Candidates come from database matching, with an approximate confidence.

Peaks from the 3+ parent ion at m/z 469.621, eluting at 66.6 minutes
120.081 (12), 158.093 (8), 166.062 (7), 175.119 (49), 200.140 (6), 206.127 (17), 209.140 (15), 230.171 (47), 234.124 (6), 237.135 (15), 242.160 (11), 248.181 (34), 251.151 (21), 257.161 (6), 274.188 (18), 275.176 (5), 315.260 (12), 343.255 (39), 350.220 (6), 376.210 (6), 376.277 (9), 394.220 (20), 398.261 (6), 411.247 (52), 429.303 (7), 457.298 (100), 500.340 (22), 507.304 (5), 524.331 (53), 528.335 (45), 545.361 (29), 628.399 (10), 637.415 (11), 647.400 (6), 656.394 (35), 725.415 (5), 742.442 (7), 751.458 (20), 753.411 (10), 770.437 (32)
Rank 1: (+229.16)-LNAQNIIHVR
How sure: 99%
Molecular formula: C59[13C]4H108N19[15N]O16 | Matched intensity: 83% | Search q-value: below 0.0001 | Taxon: Mus musculus | Neutral mass: 1405.841 Da
Marked peaks:
| m/z | ion |
|---|---|
| 158.093 | y1-NH3 |
| 175.119 | y1 |
| 206.127 | y3 2+ |
| 209.140 | int(HV-CO) |
| 230.171 | cleaved tag |
| 237.135 | int(HV) |
| 251.151 | int(IH) |
| 257.161 | y2-NH3 |
| 274.188 | y2 |
| 315.260 | a1 |
| 343.255 | b1 |
| 350.220 | int(IHV) |
| 394.220 | y3-NH3 |
| 411.247 | y3 |
| 429.303 | a2 |
| 457.298 | b2 |
| 500.340 | a3 |
| 507.304 | y4-NH3 |
| 524.331 | y4 |
| 528.335 | b3 |
| 628.399 | a4 |
| 637.415 | y5 |
| 656.394 | b4 |
| 742.442 | a5 |
| 751.458 | y6 |
| 753.411 | b5-NH3 |
| 770.437 | b5 |

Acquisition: Biological source: Mus musculus. Triton X-100 insoluble spinal cord fraction, EasyPep trypsin/Lys-C digestion, TMT labelling, pooled, high-pH reversed-phase fractionation into 8 fractions, 135 min nanoLC gradient, Orbitrap Fusion Lumos, MS2 at 50k resolution. Digestion protease: trypsin. Instrument | Orbitrap Fusion Lumos.